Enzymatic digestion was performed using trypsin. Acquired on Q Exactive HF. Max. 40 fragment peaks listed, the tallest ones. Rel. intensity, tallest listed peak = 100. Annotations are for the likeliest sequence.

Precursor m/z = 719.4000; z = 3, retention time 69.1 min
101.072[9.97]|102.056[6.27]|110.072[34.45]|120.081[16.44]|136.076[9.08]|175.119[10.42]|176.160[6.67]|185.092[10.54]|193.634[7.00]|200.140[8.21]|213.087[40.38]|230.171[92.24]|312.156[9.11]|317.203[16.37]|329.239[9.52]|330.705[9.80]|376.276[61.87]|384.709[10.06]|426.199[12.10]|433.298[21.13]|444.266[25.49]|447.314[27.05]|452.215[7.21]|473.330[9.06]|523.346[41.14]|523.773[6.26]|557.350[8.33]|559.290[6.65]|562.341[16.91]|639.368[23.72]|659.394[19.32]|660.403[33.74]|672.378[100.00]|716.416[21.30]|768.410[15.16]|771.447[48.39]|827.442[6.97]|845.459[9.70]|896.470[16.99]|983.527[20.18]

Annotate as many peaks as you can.
imm. Q (101.07), imm. E (102.06), imm. H (110.07), imm. F (120.08), tag ion (230.17), b1+ (317.20), y3++ (330.71), y1+ (376.28), internal-PPQE (452.22), y2+ (523.35), b4+ (639.37), y3+ (660.40), b5+ (768.41), b6+ (896.47)

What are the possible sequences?
[TMT6plex]-SPPQEQINM[Oxidation]LLHFK[TMT6plex]
How sure: very likely, 90%

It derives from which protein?
Ryanodine receptor 1 (Ryr1, E9PZQ0), residues 2001 to 2014.

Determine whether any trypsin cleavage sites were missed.
Zero missed sites.